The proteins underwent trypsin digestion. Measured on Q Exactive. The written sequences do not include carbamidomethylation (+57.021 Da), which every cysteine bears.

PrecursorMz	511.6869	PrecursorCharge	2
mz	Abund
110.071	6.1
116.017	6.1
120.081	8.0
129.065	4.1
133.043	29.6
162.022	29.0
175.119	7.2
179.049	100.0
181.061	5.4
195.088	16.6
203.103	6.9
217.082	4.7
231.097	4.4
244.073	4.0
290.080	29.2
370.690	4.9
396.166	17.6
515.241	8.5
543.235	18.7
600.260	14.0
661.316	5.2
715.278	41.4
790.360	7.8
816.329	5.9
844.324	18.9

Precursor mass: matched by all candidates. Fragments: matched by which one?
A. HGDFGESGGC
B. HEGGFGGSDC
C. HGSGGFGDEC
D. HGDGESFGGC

HGSGGFGDEC, option C.

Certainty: very high, 99%
Peak labels: y1 = 179.049, b8 = 715.278, imm(C(cam)) = 133.043, y2-H2O = 290.080, b9 = 844.324, b6 = 543.235, b5 = 396.166, b2 = 195.088, b7 = 600.260, a6 = 515.241, imm(F) = 120.081, imm(H) = 110.071, a9 = 816.329